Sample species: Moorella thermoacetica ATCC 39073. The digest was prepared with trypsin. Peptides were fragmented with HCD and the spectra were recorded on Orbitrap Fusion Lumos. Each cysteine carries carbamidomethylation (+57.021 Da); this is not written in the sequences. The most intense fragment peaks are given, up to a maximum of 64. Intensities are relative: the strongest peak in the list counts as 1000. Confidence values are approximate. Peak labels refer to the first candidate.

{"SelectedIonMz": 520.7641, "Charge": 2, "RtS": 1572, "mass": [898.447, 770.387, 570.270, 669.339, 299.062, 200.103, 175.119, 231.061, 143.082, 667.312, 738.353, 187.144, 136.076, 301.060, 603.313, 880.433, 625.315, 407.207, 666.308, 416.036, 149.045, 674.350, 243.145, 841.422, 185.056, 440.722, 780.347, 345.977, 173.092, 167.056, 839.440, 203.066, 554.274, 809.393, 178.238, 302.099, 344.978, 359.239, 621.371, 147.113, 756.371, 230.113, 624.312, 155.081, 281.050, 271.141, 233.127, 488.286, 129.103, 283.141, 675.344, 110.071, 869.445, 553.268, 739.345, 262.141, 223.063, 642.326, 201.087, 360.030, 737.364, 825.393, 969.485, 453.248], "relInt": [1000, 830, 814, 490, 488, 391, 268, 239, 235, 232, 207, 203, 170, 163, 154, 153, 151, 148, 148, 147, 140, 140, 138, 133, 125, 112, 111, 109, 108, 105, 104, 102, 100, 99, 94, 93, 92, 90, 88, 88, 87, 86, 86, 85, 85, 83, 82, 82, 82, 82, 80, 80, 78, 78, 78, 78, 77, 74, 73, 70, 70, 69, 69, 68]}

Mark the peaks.
136.076 is imm Y | 143.082 is b2 | 155.081 is AT-H2O internal | 173.092 is AT internal | 175.119 is y1 | 200.103 is b3 | 230.113 is GAT internal | 243.145 is a4 | 271.141 is b4 | 407.207 is y3 | 440.722 is y8-H2O(2+) | 453.248 is b6-H2O | 570.270 is y4 | 669.339 is y5 | 770.387 is y6 | 841.422 is y7 | 880.433 is y8-H2O | 898.447 is y8 | 969.485 is y9

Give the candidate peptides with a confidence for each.
AAGATVYMTR
How sure: almost certain

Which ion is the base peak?
m/z 898.447 represents y8, namely the last 8 residues (GATVYMTR), charge 1+.

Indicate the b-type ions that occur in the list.
b2, b3 and b4.

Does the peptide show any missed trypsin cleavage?
Zero.